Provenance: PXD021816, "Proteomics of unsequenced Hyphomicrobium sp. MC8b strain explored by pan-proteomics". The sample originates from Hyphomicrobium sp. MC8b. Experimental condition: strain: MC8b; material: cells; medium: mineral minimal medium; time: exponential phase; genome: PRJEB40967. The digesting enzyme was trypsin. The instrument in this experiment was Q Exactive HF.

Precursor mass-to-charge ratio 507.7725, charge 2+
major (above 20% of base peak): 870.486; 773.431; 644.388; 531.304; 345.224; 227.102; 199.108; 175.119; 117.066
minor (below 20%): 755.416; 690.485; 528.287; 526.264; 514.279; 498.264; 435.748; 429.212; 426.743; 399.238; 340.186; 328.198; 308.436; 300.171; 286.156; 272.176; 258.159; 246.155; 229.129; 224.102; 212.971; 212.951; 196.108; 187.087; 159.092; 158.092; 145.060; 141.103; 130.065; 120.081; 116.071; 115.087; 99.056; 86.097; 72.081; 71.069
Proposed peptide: GSPELWVAR
P(correct): 0.99
Mods: none; Theoretical neutral mass: 1013.5294 Da; Error: +1.0 ppm; Explained intensity: 93%; Cleavages seen: 7 of 8; Observed mass: 1013.530 Da; Order taken from the database: G1-S2
Explained peaks:
imm. V: 72.081
imm. L/I: 86.097
a2: 117.066
b2: 145.060
y1-NH3: 158.092
imm. W: 159.092
y1: 175.119
int(PE-CO): 199.108
b3-H2O: 224.102
int(PE): 227.102
y2-NH3: 229.129
y2: 246.155
int(WV-CO): 258.159
int(LW-CO): 272.176
int(WV): 286.156
int(LW): 300.171
y3-NH3: 328.198
int(PEL): 340.186
y3: 345.224
int(LWV): 399.238
y7-H2O^2+: 426.743
int(ELW): 429.212
y7^2+: 435.748
y4-NH3: 514.279
int(PELW): 526.264
y4: 531.304
y5: 644.388
y6-H2O: 755.416
y6: 773.431
y7: 870.486